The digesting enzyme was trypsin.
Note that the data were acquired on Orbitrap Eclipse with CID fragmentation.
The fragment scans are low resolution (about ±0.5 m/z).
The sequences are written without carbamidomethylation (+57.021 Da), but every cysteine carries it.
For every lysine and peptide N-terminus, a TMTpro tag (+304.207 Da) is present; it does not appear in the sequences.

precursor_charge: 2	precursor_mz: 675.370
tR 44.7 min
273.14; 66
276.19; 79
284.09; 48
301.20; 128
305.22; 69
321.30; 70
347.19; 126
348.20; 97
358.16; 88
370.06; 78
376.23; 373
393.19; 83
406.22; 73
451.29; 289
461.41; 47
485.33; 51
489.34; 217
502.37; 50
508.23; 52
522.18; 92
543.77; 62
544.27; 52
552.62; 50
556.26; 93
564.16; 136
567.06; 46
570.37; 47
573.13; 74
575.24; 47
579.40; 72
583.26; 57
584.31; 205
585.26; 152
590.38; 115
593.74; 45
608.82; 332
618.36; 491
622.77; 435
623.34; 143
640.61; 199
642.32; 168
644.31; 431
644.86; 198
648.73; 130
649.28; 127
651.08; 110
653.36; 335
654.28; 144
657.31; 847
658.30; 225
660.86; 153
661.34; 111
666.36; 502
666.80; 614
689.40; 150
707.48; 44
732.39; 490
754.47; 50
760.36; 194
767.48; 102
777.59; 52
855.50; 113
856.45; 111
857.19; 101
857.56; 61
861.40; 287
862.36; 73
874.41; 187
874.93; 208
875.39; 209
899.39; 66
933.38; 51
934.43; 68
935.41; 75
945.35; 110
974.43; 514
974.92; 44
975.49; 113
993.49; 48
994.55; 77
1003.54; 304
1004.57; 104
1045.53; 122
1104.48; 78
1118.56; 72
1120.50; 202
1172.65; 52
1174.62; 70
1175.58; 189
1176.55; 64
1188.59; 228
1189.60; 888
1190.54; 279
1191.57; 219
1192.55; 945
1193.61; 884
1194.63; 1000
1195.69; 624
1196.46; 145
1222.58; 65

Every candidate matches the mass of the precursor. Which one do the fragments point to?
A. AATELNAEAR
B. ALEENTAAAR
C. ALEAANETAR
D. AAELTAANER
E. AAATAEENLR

ALEAANETAR, candidate C.

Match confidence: 99%
Assigned peaks: parent-18^2+ (666.80), y9 (974.43), b3 (618.36), y7 (732.39), y6-17 (644.31), b1 (376.23), b7 (1003.54), y8 (861.40), b2 (489.34), b5 (760.36), b9 (1175.58), b6 (874.41), b4 (689.40), y3 (347.19), a3 or y5 (590.38), y6 (661.34), b7 13C (1004.57), b8 (1104.48), y8 13C (862.36), b9 13C (1176.55), a2 (461.41)